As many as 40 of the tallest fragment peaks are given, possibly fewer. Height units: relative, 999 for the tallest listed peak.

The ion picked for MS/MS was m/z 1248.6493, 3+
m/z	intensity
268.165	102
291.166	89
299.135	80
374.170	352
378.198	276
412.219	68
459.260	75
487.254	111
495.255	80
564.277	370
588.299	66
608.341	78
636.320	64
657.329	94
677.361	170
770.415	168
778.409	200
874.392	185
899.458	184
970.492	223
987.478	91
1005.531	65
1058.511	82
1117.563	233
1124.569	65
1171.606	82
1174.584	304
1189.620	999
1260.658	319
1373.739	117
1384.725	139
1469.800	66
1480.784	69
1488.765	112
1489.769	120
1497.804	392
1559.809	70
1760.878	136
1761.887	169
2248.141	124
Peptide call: (cam)-KASQNAIEAFGPLLPEFLGGSADLAPSNLTLWSGSK
How sure: tentative, 45%
Alternatives: K(cam)ASQNAIEAFGPLLPEFLGGSADLAPSNLTLWSGSK (speculative, 15%)
The fragments leave the site open.
Measured neutral mass: 3742.926 Da
Labelled peaks (first sequence):
268.165	102	int(GPL)
291.166	89	y(3)
299.135	80	int(PSN)
374.170	352	int(PEF)
378.198	276	y(4)
412.219	68	int(PSNL)
459.260	75	?
487.254	111	int(LPEF)
495.255	80	?
564.277	370	y(5)
588.299	66	?
608.341	78	?
636.320	64	b(12)^2+
657.329	94	b(6)
677.361	170	y(6)
770.415	168	b(7)
778.409	200	y(7)
874.392	185	?
899.458	184	b(8)
970.492	223	b(9)
987.478	91	?
1005.531	65	y(9)
1058.511	82	?
1117.563	233	b(10)
1124.569	65	?
1171.606	82	y(11)-H2O
1174.584	304	b(11)
1189.620	999	y(11)
1260.658	319	y(12)
1373.739	117	y(13)
1384.725	139	b(13)
1469.800	66	a(14)
1480.784	69	b(14)-NH3
1488.765	112	y(14)
1489.769	120	y(14) isotope
1497.804	392	b(14)
1559.809	70	y(15)
1760.878	136	y(18)
1761.887	169	y(18) isotope
2248.141	124	?

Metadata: Source organism: Escherichia coli. Peptides were generated by digestion with trypsin. These are HCD spectra acquired on Q Exactive.